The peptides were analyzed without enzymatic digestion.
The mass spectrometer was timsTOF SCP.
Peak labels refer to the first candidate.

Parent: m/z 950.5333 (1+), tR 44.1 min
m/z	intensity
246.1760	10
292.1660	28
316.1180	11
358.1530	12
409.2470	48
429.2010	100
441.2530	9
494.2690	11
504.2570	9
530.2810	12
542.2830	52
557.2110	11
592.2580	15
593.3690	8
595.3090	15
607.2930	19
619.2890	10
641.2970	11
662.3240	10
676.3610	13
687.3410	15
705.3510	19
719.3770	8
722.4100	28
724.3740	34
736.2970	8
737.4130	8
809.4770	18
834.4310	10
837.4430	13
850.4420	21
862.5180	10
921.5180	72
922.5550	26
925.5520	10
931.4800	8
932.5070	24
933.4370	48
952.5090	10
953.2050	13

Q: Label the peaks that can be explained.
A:
292.1660	int. YK
316.1180	int. DEA
409.2470	y3
429.2010	b4
542.2830	b5
593.3690	y5
687.3410	b6-H2O
705.3510	b6
722.4100	y6
837.4430	y7
932.5070	precursor-H2O

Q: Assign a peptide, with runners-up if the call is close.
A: LDEAIYKV - 99%

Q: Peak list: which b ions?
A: b4, b5 and b6.

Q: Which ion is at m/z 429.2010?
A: The ion b4 gives the peak at m/z 429.2010; it corresponds to the first 4 residues (LDEA), charge 1+.

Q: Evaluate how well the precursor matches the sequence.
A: Calculated m/z: 950.5193; error: +14.7 ppm.

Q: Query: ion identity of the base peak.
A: mz=429.2010; ion=b4; description=the first 4 residues (LDEA), charge 1+